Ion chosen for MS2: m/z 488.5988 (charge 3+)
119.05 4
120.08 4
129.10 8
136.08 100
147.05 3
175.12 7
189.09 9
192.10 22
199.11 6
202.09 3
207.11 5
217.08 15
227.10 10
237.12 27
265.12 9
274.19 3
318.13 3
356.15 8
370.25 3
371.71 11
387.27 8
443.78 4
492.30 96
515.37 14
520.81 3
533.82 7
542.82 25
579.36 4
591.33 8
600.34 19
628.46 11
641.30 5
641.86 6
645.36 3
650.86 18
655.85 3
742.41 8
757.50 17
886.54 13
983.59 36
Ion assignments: 175.12 is y1 +R | 274.19 is y2 +V | 387.27 is y3 +L | 515.37 is y4 +K | 628.46 is y5 +I | 757.50 is y6 +E | 886.54 is y7 +E | 443.78 is y7(2+) | 983.59 is y8 +P | 492.30 is y8(2+) | 542.82 is y9(2+) +T | 600.34 is y10(2+) +D | 650.86 is y11(2+) +T | 265.12 is b2 +YT | 370.25 is y3-17 | 533.82 is y9-18(2+) | 591.33 is y10-18(2+) | 641.86 is y11-18(2+) | 237.12 is a2 | 189.09 is internal TD-28 | 199.11 is internal TP | 217.08 is internal TD | 227.10 is internal PE | 318.13 is internal TDT | 356.15 is internal PEE | 136.08 is Y immonium
Peptide call: YTDTPEEIKLVR - high
Formula: C65H106N16O22 | Error: +5.3 ppm | Cleavages seen: 11 of 11 | Protein match: Formate--tetrahydrofolate ligase (fhs, A0A1M6DXT7) | Termini: one end was not made by the enzyme | Order not fixed by the main ion series: none

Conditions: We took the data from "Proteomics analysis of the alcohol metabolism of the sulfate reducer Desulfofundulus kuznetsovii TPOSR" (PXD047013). Sample organism: Desulfofundulus sp. TPOSR. Experimental condition: strain: TPOSR (DSM 110707); genome: GCF_011393055.1; material: cells; treatment: methanol (20 mM) as electron donor; time: mid-exponential phase. Enzyme used for proteolysis: trypsin. Note that the data were acquired on Orbitrap Exploris 480 with HCD fragmentation.